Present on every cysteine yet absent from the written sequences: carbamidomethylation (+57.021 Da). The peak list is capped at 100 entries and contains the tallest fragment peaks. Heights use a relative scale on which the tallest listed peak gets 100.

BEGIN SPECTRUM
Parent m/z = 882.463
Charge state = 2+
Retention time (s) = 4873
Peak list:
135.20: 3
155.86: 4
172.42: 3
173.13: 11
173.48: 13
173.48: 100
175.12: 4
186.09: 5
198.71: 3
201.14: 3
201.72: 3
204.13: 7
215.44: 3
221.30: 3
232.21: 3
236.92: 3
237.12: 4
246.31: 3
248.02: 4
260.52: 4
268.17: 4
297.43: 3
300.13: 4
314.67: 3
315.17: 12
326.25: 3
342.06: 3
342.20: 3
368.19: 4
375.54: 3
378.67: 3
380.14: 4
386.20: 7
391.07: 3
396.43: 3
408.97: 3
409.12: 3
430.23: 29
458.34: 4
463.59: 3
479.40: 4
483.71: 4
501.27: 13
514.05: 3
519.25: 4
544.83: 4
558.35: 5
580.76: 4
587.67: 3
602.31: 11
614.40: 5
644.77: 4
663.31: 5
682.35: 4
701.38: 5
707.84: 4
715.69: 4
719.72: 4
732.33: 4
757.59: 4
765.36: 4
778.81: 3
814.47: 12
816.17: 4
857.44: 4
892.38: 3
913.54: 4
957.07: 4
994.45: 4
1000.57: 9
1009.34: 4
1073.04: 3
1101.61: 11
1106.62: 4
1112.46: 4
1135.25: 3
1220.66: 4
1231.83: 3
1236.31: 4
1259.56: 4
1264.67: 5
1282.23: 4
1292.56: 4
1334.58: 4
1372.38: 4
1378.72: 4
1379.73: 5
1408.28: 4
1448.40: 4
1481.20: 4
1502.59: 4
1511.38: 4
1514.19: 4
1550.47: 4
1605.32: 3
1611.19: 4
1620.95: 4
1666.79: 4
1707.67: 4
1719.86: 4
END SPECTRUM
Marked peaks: y2 (204.13) | y4 (430.23) | y5 (501.27) | y6 (602.31) | y7 (701.38) | y8 (814.47) | y9 (913.54) | y10 (1000.57) | y11 (1101.61) | y12 (1264.67) | y13 (1378.72) | b3 (315.17) | b4 (386.20) | b6 (663.31) | b4-H2O (368.19) | a2 (173.13) | internal NAN (300.13) | y13 isotope (1379.73)
Rank 1: SINANYTSVLVTAPEGK, probability 99%
Calculated monoisotopic mass: 1762.9101 Da
Matched intensity: 28%
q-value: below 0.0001
Protein's organism: Chlamydomonas reinhardtii
Observed mass: 1762.911 Da
Order not shown by the fragments: S1-N3, P14-E15, G16-K17

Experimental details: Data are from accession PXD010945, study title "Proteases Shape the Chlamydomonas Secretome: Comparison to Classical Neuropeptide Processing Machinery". The biological material was derived from Chlamydomonas reinhardtii. Soluble mating secretome separated by SDS-PAGE, gel slices in-gel digested with trypsin; nanoUPLC C18 reversed-phase, 3-35% acetonitrile gradient, Orbitrap Fusion DDA; Mascot search. Experimental condition: material: soluble secretome of mating gametes; extract: SDS-PAGE gel slice, tryptic digest. The peptides come from proteins digested with trypsin. Acquired on Orbitrap Fusion with HCD.